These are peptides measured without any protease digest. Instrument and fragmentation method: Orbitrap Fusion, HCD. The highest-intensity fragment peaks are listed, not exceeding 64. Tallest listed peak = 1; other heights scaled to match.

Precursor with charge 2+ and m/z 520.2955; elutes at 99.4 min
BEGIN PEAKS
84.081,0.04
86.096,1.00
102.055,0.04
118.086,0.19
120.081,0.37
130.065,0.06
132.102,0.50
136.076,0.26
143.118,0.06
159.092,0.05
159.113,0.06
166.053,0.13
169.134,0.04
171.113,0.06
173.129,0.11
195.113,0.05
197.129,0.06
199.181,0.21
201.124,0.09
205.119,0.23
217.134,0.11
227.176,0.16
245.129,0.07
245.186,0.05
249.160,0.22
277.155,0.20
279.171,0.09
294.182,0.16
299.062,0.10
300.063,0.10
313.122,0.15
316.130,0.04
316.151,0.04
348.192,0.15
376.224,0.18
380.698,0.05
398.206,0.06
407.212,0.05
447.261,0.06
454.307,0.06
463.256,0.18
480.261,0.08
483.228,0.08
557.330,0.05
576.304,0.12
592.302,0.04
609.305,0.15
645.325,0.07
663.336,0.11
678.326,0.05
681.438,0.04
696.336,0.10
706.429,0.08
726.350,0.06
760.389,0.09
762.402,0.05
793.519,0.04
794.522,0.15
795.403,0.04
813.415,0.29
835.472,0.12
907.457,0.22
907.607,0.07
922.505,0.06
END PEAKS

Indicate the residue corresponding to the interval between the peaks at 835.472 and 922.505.
The gap is 87.033, which matches serine (S), residue mass 87.032.

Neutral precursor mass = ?
Using (m/z − 1.00728) × 2, the mass is 1038.576 Da.

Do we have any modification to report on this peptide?
No, none.

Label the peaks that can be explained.
118.086 y1
205.119 y2
813.415 y7
227.176 b2
706.429 b6
835.472 b7
922.505 b8
316.151 y3-H2O
795.403 y7-H2O
199.181 a2
294.182 int. PPV
480.261 int. PPVW
609.305 int. PPVWE
696.336 int. PPVWES
86.096 imm. L/I
102.055 imm. E
159.092 imm. W

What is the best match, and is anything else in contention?
LLPPVWESV
Confidence in the match: probable, 95%
Likely also present: YLAVESPFL (2+), giving y1 132.102, b2 277.155, y2 279.171, b3 348.192, y3 376.224, b4 447.261, y4 463.256, b5 576.304, y5 592.302, b6 663.336, b7 760.389, y7 762.402, b8 907.457